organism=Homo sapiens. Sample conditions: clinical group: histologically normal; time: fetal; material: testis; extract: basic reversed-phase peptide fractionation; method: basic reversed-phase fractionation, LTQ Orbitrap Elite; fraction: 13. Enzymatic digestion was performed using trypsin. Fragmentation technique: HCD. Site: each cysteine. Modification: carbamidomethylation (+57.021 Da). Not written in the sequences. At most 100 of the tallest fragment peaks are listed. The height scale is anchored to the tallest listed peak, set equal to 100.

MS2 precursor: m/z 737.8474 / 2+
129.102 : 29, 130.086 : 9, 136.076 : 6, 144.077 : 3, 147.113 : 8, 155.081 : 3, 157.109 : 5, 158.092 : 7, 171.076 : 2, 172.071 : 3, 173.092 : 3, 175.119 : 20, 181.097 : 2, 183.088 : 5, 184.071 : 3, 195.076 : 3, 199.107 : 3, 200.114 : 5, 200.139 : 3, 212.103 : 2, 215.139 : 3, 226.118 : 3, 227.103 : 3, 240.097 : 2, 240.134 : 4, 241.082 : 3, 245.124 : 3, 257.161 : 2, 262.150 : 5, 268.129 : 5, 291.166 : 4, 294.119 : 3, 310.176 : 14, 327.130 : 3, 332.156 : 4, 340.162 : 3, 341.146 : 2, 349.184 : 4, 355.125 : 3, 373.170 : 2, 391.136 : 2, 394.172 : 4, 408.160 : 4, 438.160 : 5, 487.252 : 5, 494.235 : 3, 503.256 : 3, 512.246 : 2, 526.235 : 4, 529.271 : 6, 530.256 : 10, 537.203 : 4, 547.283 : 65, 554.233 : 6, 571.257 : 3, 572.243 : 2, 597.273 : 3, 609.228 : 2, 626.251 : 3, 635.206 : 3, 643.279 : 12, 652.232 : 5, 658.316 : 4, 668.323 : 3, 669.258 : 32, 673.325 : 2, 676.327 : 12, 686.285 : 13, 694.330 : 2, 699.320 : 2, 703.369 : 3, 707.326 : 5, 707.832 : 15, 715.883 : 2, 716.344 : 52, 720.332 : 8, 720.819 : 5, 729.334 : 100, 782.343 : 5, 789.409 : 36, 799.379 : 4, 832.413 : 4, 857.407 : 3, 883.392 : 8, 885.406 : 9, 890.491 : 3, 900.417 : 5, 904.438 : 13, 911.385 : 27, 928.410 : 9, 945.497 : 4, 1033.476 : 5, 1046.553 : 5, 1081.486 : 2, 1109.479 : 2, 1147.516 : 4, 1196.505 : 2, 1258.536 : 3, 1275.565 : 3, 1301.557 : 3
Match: [Carbamyl]-RQNEDIEPTSSR [99%]
Formula: C57H95N21O25
Mass error: -0.4 ppm
Explained intensity: 55%
Bonds covered: 10 of 11
Neutral mass: 1473.680 Da
Stretches of unproven order: P8-T9
Peak identities: y_1-H2O = 157.109; y_1-NH3 = 158.092; y_1 = 175.119; int(PT-H2O) = 181.097; int(PT) = 199.107; b_1 = 200.114; int(EP) = 227.103; y_2-NH3 = 245.124; y_2 = 262.150; y_3-NH3 = 332.156; y_3 = 349.184; int(PTSS) = 373.170; y_5-H2O = 529.271; y_5-NH3 = 530.256; y_5 = 547.283; b_4-NH3 = 554.233; b_4 = 571.257; y_6-H2O = 658.316; b_5-NH3 = 669.258; y_6 = 676.327; b_5 = 686.285; p-NH3++ = 729.334; b_6-NH3 = 782.343; y_7 = 789.409; b_6 = 799.379; a_7 = 900.417; y_8 = 904.438; b_7-NH3 = 911.385; b_7 = 928.410; y_9 = 1033.476; b_9-NH3 = 1109.479; y_10 = 1147.516; b_10-NH3 = 1196.505; y_11 = 1275.565